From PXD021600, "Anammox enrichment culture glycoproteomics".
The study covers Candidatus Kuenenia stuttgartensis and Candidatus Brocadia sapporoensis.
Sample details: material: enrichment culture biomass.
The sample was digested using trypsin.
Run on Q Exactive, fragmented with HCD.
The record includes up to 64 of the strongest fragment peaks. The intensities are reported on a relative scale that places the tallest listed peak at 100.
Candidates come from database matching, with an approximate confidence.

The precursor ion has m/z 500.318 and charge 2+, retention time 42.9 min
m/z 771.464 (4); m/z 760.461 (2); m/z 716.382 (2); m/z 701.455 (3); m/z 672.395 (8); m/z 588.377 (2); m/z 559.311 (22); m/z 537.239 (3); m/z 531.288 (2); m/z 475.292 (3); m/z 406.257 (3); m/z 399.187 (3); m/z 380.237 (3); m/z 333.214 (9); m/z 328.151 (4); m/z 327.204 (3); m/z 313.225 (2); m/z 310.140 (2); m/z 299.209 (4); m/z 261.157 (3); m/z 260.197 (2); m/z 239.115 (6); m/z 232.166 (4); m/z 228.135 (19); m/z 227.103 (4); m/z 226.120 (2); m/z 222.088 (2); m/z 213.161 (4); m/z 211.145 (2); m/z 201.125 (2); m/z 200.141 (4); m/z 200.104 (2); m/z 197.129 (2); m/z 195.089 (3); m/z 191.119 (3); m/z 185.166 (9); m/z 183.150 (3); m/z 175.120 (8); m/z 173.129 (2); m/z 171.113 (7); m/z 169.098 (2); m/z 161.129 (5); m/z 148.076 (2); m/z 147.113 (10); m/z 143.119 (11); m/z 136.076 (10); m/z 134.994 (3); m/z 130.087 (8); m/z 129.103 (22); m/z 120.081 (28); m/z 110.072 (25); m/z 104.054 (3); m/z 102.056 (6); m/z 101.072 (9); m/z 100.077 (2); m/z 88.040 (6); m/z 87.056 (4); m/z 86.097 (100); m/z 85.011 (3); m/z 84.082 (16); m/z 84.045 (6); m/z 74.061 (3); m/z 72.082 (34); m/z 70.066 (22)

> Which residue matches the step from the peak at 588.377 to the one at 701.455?
That is a gap of 113.078, so it matches leucine or isoleucine (L/I) (residue mass 113.084).

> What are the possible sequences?
VAQLINTLK (99%)

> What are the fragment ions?
72.082 imm. V
74.061 imm. T
84.045 imm. Q-NH3
84.082 imm. K-NH3
86.097 imm. L/I
87.056 imm. N
101.072 imm. Q
129.103 y(1)-H2O
130.087 y(1)-NH3
143.119 a(2)
147.113 y(1)
171.113 b(2)
260.197 y(2)
406.257 y(7)-H2O++
475.292 y(4)
588.377 y(5)
701.455 y(6)

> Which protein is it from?
Peptidylprolyl isomerase (surA, Q1PXC8, Kuenenia stuttgartiensis), residues 190 to 198.

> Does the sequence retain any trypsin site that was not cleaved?
Zero missed sites.